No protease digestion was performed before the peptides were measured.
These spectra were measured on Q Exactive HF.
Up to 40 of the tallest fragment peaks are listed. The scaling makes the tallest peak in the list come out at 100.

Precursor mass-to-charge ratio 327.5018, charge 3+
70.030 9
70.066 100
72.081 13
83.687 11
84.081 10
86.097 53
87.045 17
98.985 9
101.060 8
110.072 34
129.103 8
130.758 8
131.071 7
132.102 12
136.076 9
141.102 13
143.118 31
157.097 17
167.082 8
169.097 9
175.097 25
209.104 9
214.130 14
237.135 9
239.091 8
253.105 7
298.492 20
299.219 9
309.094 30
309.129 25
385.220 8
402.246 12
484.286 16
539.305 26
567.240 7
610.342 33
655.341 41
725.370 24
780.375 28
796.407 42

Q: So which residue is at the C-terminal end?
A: Residue: leucine or isoleucine (L/I).

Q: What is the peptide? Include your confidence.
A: SPADAHRNL 99%

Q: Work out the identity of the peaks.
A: immonium P (70.066), immonium L/I (86.097), immonium H (110.072), y1 (132.102), int. PA-CO (141.102), a2 (157.097), b2-H2O (167.082), int. PA (169.097), int. AH (209.104), y8 3+ (298.492), y3-NH3 (385.220), y3 (402.246), y4 (539.305), y5 (610.342), y6 (725.370), y7 (796.407)